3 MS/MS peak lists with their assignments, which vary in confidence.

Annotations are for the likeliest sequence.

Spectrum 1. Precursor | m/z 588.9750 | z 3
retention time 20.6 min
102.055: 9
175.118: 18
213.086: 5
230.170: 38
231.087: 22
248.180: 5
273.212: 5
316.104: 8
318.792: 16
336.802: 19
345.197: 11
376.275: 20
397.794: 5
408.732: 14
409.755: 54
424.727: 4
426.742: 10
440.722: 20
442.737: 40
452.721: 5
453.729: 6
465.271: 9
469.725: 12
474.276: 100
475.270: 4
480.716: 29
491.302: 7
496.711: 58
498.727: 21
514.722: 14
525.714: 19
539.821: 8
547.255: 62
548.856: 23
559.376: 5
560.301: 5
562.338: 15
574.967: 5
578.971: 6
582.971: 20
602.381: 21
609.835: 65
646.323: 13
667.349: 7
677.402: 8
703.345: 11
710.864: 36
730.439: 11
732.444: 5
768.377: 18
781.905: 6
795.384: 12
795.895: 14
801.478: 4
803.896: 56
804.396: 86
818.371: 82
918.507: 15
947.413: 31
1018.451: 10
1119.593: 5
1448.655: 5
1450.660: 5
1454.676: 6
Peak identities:
* 175.118 = y1
* 409.755 = y5^2
* 474.276 = y6^2
* 1119.593 = y8
* 560.301 = y8^2
* 609.835 = y9^2
* 667.349 = y10^2
* 710.864 = y11^2
* 345.197 = b1
* 547.255 = b3
* 646.323 = b4
* 703.345 = b5
* 818.371 = b6
* 947.413 = b7
* 1018.451 = b8
* 795.895 = b11^2
* 602.381 = y3-NH3
* 730.439 = y4-NH3
* 801.478 = y5-NH3
* 465.271 = y6-H2O^2
* 582.971 = parent-H2O^3
* 102.055 = Imm-E
* 230.170 = intact tag
Putative peptide: (+229.16)-DSDVGDEAQSK(+229.16)R (prob. 75%)

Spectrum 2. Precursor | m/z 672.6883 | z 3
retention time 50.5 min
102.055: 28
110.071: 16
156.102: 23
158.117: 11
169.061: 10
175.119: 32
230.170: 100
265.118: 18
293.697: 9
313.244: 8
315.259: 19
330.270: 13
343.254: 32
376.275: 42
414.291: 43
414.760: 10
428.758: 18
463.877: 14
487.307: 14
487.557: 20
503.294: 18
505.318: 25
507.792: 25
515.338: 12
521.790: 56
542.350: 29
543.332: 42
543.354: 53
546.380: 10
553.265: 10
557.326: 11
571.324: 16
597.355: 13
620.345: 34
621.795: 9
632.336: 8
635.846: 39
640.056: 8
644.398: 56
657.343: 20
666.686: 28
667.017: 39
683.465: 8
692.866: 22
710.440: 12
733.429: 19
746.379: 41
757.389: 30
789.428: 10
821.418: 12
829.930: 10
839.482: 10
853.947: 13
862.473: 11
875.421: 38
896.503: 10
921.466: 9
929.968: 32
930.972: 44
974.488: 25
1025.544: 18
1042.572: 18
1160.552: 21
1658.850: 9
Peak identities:
* 175.119 = y1
* 503.294 = y3
* 632.336 = y4
* 746.379 = y5
* 875.421 = y6
* 974.488 = y7
* 1160.552 = y9
* 428.758 = b5^2
* 1042.572 = b7
* 521.790 = b7^2
* 571.324 = b8^2
* 635.846 = b9^2
* 692.866 = b10^2
* 757.389 = b11^2
* 821.418 = b12^2
* 921.466 = b13^2
* 597.355 = b3-NH3
* 710.440 = b4-NH3
* 839.482 = b5-NH3
* 896.503 = b6-NH3
* 1025.544 = b7-NH3
* 666.686 = parent-H2O^3
* 667.017 = parent-NH3^3
* 102.055 = Imm-E
* 230.170 = intact tag
Putative peptide: (+229.16)-VRELEGEVENEQK(+72.02)R (prob. 75%)

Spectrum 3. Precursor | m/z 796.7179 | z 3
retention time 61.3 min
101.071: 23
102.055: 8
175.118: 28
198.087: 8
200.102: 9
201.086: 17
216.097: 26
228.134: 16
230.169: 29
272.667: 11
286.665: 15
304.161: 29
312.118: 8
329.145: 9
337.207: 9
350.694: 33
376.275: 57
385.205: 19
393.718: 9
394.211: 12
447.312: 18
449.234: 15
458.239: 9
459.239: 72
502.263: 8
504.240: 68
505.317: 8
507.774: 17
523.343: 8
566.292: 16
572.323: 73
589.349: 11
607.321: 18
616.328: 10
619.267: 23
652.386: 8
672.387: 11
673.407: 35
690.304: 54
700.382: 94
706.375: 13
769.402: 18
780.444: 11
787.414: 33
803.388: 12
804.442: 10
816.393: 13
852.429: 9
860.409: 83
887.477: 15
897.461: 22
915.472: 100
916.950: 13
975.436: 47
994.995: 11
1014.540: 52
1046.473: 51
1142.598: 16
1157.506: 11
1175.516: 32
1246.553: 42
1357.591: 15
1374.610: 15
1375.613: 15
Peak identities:
* 175.118 = y1
* 304.161 = y2
* 504.240 = y4
* 619.267 = y5
* 690.304 = y6
* 803.388 = y7
* 860.409 = y8
* 975.436 = y9
* 1046.473 = y10
* 1175.516 = y11
* 1246.553 = y12
* 1374.610 = y13
* 459.239 = b2
* 572.323 = b3
* 700.382 = b4
* 787.414 = b5
* 915.472 = b6
* 1014.540 = b7
* 1142.598 = b8
* 1157.506 = y11-H2O
* 1357.591 = y13-NH3
* 769.402 = b5-H2O
* 897.461 = b6-H2O
* 672.387 = a4
* 887.477 = a6
* 198.087 = internal-QS-H2O
* 200.102 = internal-QA
* 201.086 = internal-AE
* 216.097 = internal-QS
* 228.134 = internal-QV
* 329.145 = internal-QAE
* 101.071 = Imm-Q
* 102.055 = Imm-E
* 230.169 = intact tag
* 1375.613 = y13+i
Putative peptide: (+229.16)-NDLQSQVQAEADGLADAEER (prob. 75%)

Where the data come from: The sample is from Mus musculus. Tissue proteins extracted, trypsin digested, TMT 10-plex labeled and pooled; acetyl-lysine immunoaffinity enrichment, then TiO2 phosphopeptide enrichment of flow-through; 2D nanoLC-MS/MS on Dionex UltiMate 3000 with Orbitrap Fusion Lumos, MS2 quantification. Experimental condition: strain: C57BL/6J; material: quadriceps muscle; extract: TiO2 phosphopeptide enrichment (acetyl-lysine flow-through); sex: female; mixed groups: young, aged, aged + Corylin, pooled reference. Cleaved with trypsin. The data come from Orbitrap Fusion Lumos.